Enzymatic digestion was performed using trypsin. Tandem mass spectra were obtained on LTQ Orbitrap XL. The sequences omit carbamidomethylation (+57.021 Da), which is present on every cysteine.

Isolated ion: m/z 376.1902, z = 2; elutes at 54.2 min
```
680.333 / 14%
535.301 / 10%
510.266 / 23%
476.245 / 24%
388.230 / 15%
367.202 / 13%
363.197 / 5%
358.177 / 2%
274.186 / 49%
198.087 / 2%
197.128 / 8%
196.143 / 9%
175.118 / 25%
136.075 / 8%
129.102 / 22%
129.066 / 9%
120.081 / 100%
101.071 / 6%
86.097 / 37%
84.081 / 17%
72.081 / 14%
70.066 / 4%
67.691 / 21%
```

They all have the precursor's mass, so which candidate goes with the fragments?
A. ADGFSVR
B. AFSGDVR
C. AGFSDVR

C, peptide AGFSDVR.

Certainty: firm
Interpreted peaks: {"imm V": 72.08, "a2+": 101.07, "imm F": 120.08, "b2+": 129.07, "y1+": 175.12, "y2+": 274.19, "y4+": 476.25, "y6+": 680.33}